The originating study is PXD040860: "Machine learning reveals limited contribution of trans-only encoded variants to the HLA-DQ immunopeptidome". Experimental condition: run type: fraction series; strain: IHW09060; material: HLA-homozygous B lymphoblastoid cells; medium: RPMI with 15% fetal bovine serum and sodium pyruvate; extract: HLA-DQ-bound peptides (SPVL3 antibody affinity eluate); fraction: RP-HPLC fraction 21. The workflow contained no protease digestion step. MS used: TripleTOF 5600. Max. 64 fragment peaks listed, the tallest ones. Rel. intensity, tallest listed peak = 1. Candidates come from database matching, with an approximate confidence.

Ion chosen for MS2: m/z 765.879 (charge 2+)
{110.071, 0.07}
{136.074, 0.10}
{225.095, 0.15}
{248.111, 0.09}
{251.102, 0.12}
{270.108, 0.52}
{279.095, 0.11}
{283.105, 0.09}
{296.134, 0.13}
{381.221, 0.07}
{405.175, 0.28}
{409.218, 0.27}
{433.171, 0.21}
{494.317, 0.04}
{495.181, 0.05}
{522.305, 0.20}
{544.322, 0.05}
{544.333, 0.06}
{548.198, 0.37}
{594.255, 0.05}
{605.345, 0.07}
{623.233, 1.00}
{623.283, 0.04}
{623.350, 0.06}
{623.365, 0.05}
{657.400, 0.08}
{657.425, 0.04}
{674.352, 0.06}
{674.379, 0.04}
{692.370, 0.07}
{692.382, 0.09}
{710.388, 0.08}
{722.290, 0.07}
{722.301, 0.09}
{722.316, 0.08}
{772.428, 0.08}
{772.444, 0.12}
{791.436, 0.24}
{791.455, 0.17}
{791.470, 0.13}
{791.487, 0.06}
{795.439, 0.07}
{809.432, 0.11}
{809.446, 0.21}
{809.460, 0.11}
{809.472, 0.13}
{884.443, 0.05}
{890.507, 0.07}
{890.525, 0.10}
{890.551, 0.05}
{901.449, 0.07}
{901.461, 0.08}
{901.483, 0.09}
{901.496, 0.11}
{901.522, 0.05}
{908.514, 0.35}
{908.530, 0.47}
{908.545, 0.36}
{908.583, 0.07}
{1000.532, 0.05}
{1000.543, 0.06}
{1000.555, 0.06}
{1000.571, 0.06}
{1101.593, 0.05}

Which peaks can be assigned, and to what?
623.233 -> y6, 270.108 -> internal-PGD, 548.198 -> internal-PGDYD, 908.514 -> b9, 409.218 -> b4, 791.436 -> b8-H2O, 809.446 -> b8, 433.171 -> internal-PGDY, 522.305 -> b5, 225.095 -> b2, 296.134 -> b3, 136.074 -> immonium Y, 722.301 -> y7, 710.388 -> b7, 110.071 -> immonium H, 692.370 -> b7-H2O, 381.221 -> a4, 890.507 -> b9-H2O, 605.345 -> b6-H2O, 623.350 -> b6

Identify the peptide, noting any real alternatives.
HSALITSVVPGDYDG
Confidence: 99%
Apparently also in the isolation window: EGNETVEDIAARLN/2 at m/z 765.88, with 544.322 -> y5, 657.400 -> y6, 772.428 -> y7, 901.461 -> y8, 1000.543 -> y9, 1101.593 -> y10